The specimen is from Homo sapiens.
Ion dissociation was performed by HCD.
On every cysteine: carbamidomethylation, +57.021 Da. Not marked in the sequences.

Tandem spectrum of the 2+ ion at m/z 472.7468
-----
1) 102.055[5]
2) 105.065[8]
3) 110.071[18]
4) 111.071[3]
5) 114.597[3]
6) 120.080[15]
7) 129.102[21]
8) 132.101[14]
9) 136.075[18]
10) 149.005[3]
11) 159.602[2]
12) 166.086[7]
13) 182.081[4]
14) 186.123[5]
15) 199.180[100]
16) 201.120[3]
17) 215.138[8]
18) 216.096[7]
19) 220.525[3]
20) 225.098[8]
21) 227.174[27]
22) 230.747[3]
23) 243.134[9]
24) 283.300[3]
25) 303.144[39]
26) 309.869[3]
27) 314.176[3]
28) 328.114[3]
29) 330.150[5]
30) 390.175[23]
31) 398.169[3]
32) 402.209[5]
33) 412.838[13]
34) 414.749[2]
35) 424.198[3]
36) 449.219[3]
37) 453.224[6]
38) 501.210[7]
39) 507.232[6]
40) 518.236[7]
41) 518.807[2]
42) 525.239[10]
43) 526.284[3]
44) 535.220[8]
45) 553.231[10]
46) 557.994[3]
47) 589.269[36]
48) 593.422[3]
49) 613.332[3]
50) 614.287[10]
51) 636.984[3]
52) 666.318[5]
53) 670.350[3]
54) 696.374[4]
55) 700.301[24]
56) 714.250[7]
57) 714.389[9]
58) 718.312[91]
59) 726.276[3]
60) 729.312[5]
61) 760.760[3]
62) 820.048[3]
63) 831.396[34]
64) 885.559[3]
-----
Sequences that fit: {"LLEAQSHF": "firm"}
Molecular formula: C43H65N11O13
Calculated monoisotopic mass: 943.4763 Da
Precursor neutral mass: 943.479 Da
Order not shown by the fragments: none
Identified fragments: 102.055: immonium E | 110.071: immonium H | 120.080: immonium F | 166.086: y1+ | 199.180: a2+ | 215.138: internal LE-CO | 216.096: internal QS | 225.098: internal SH | 227.174: b2+ | 243.134: internal LE | 303.144: y2+ | 390.175: y3+ | 501.210: y4-NH3+ | 518.236: y4+ | 589.269: y5+ | 700.301: y6-H2O+ | 718.312: y6+ | 831.396: y7+